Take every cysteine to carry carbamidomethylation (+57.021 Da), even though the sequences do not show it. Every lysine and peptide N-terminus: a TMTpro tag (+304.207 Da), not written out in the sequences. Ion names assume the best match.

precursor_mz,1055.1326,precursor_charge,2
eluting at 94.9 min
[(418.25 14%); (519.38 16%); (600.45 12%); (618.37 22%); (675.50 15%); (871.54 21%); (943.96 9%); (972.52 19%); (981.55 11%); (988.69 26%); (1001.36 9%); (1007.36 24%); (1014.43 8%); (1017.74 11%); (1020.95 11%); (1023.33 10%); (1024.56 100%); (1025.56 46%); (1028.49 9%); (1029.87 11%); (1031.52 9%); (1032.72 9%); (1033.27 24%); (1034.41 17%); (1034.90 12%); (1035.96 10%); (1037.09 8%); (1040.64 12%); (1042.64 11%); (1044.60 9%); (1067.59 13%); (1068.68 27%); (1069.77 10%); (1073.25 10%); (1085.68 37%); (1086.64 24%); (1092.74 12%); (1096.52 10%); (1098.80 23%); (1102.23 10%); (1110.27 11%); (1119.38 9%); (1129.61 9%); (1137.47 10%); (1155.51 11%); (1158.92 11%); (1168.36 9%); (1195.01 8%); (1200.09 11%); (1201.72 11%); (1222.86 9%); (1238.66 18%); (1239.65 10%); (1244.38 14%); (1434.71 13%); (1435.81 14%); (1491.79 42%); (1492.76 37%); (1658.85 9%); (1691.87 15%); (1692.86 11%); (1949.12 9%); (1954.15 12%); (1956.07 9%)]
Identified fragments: y6 (1024.56), y8 +TL (1238.66), y10 +PV (1434.71), y11 +G (1491.79), y13 +TV (1691.87), b1 +L (418.25), b2 +T (519.38), b3 +V (618.37), b4 +G (675.50), b6 +PV (871.54), b7 +T (972.52), b8 +L (1085.68), b13 (1658.85), b3-H2O (600.45), b8-H2O (1067.59), y6 13C (1025.56), b8 13C (1086.64), y8 13C (1239.65), y10 13C (1435.81), y11 13C (1492.76), y13 13C (1692.86)
Peptide matches:
1. LTVGPVTLPSNFQK (confident)
Formula: C85[13C]14H163N19[15N]4O26
Calculated monoisotopic mass: 2108.2491 Da
Mass error: +0.7 ppm
Observed mass: 2108.251 Da

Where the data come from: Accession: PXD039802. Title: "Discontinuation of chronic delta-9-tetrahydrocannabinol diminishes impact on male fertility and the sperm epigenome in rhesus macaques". Sample: Macaca mulatta. Recorded for this sample: run type: fraction series; material: seminal fluid; mixed conditions: pre-THC, moderate THC, heavy THC and post-discontinuation samples plus pooled reference. Proteins were subjected to digestion with trypsin. MS/MS acquired on Orbitrap Fusion. MS2 resolution: low (0.5 m/z tolerance).